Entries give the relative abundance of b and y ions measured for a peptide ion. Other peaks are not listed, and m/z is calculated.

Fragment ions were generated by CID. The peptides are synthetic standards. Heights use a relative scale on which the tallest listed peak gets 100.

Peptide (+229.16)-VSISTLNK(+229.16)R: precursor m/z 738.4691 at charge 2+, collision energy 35
329.239 38% (b1) | 416.271 34% (b2) |
430.779 1% (y5++) | 474.295 15% (y6++) |
529.355 28% (b3) | 530.837 3% (y7++) |
532.377 6% (y2) | 574.353 14% (y8++) |
616.387 22% (b4) | 646.420 15% (y3) |
651.413 30% (b8++) | 717.434 42% (b5) |
759.504 14% (y4) | 830.518 13% (b6) |
860.552 21% (y5) | 944.561 7% (b7) |
947.584 65% (y6) | 1060.668 27% (y7) |
1147.700 100% (y8) | 1301.819 29% (b8)

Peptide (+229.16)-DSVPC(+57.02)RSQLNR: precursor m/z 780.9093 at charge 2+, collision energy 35
345.197 6% (b1) | 402.246 1% (y3) |
432.229 3% (b2) | 472.745 2% (b6++) |
516.261 4% (b7++) | 531.298 4% (b3) |
565.298 3% (y9++) | 580.290 3% (b8++) |
608.814 100% (y10++) | 617.337 5% (y5) |
636.832 1% (b9++) | 693.854 11% (b10++) |
944.482 4% (b6) | 1030.521 2% (y8) |
1031.514 2% (b7) | 1216.621 5% (y10) |
1272.657 1% (b9) | 1386.700 5% (b10)

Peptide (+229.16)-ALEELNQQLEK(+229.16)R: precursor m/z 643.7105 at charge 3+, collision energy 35
266.692 53% (y2++) | 301.207 16% (b1) |
331.213 2% (y3++) | 387.755 2% (y4++) |
414.291 22% (b2) | 451.785 8% (y5++) |
515.814 24% (y6++) | 532.377 16% (y2) |
543.334 49% (b3) | 572.835 14% (y7++) |
629.377 100% (y8++) | 661.419 10% (y3) |
672.377 67% (b4) | 693.899 51% (y9++) |
758.420 41% (y10++) | 774.503 8% (y4) |
785.461 33% (b5) | 814.962 63% (y11++) |
878.006 76% (b11++) | 899.504 24% (b6) |
902.562 12% (y5) | 1027.562 8% (b7) |
1144.664 2% (y7) | 1155.621 6% (b8) |
1268.705 2% (b9) | 1397.747 20% (b10)

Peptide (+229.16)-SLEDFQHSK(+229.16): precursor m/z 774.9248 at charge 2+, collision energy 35
317.202 9% (b1) | 376.276 22% (y1) |
430.286 6% (b2) | 463.308 31% (y2) |
543.775 2% (b7++) | 559.329 25% (b3) |
560.285 5% (y7++) | 587.291 3% (b8++) |
600.367 30% (y3) | 616.827 3% (y8++) |
674.356 100% (b4) | 728.425 9% (y4) |
821.424 12% (b5) | 875.494 79% (y5) |
949.483 31% (b6) | 990.521 27% (y6) |
1086.542 19% (b7) | 1119.563 12% (y7) |
1173.574 13% (b8) | 1232.647 6% (y8)

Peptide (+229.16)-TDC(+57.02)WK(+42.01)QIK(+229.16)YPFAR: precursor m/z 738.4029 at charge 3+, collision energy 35
246.156 1% (y2) | 331.218 6% (b1) |
393.224 2% (y3) | 446.245 39% (b2) |
481.734 3% (b5++) | 490.277 25% (y4) |
505.803 5% (y6++) | 545.763 2% (b6++) |
562.345 5% (y7++) | 602.305 40% (b7++) |
606.275 10% (b3) | 626.374 13% (y8++) |
653.341 24% (y5) | 711.427 34% (y9++) |
780.934 67% (b8++) | 792.355 10% (b4) |
804.467 7% (y10++) | 862.466 55% (b9++) |
884.482 100% (y11++) | 910.992 2% (b10++) |
941.995 26% (y12++) | 962.460 17% (b5) |
984.526 25% (b11++) | 1010.598 18% (y6) |
1020.045 36% (b12++) | 1090.519 9% (b6) |
1123.682 6% (y7) | 1203.603 7% (b7) |
1251.741 5% (y8) | 1421.847 1% (y9) |
1882.984 1% (y12)

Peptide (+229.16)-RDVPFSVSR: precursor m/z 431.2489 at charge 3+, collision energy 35
131.579 2% (y2++) | 175.119 29% (y1) |
181.113 1% (y3++) | 193.639 14% (b1++) |
251.153 100% (b2++) | 262.151 7% (y2) |
298.164 2% (y5++) | 300.687 16% (b3++) |
346.690 18% (y6++) | 349.213 9% (b4++) |
361.219 12% (y3) | 386.271 9% (b1) |
396.224 9% (y7++) | 422.748 20% (b5++) |
448.251 38% (y4) | 453.738 2% (y8++) |
466.264 22% (b6++) | 501.298 17% (b2) |
515.798 23% (b7++) | 559.314 30% (b8++) |
595.320 16% (y5) | 600.367 5% (b3) |
692.373 28% (y6) | 791.441 25% (y7) |
906.468 2% (y8) | 931.520 2% (b6)

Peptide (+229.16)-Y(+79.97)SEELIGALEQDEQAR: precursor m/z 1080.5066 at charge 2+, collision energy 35
374.215 7% (y3) | 473.200 10% (b1) |
503.257 37% (y4) | 560.232 4% (b2) |
618.284 7% (y5) | 689.274 15% (b3) |
746.343 20% (y6) | 800.894 2% (y14++) |
818.317 35% (b4) | 875.385 21% (y7) |
931.401 47% (b5) | 988.469 25% (y8) |
1044.485 73% (b6) | 1059.506 15% (y9) |
1101.507 17% (b7) | 1116.528 100% (y10) |
1172.544 25% (b8) | 1229.612 32% (y11) |
1285.628 19% (b9) | 1342.696 26% (y12) |
1414.670 20% (b10) | 1471.739 14% (y13) |
1542.729 6% (b11) | 1600.781 3% (y14) |
1657.756 29% (b12) | 1687.813 10% (y15) |
1786.799 6% (b13) | 1914.857 3% (b14) |
1985.894 5% (b15)

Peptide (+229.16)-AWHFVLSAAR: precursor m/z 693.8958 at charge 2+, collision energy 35
246.156 4% (y2) | 301.207 74% (b1) |
317.193 4% (y3) | 404.225 17% (y4) |
435.745 77% (b5++) | 450.756 11% (y8++) |
487.287 66% (b2) | 492.287 48% (b6++) |
517.309 26% (y5) | 535.803 20% (b7++) |
543.796 5% (y9++) | 571.321 7% (b8++) |
606.840 11% (b9++) | 616.378 56% (y6) |
624.346 58% (b3) | 763.446 76% (y7) |
771.414 37% (b4) | 870.482 40% (b5) |
900.505 100% (y8) | 983.566 28% (b6) |
1070.599 6% (b7) | 1086.584 66% (y9) |
1141.636 7% (b8) | 1212.673 29% (b9)

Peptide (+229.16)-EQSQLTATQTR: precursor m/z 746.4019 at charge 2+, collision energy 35
276.167 5% (y2) | 359.213 68% (b1) |
404.225 8% (y3) | 487.271 56% (b2) |
503.270 2% (y9++) | 505.273 31% (y4) |
574.303 34% (b3) | 576.310 37% (y5) |
677.358 64% (y6) | 702.362 95% (b4) |
790.442 49% (y7) | 815.446 100% (b5) |
916.494 71% (b6) | 918.500 37% (y8) |
987.531 61% (b7) | 1005.532 81% (y9) |
1088.578 39% (b8) | 1133.591 90% (y10) |
1216.637 25% (b9) | 1317.685 29% (b10)

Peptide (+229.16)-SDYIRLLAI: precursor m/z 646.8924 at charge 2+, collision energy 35
203.139 1% (y2) | 317.202 5% (b1) |
431.281 4% (y7++) | 432.229 100% (b2) |
432.742 21% (b5++) | 488.795 11% (y8++) |
545.827 48% (b7++) | 581.345 65% (b8++) |
585.408 5% (y5) | 595.292 20% (b3) |
698.492 6% (y6) | 708.377 10% (b4) |
861.556 75% (y7) | 864.478 2% (b5) |
976.583 7% (y8) | 977.562 3% (b6) |
1090.646 2% (b7) | 1161.683 1% (b8)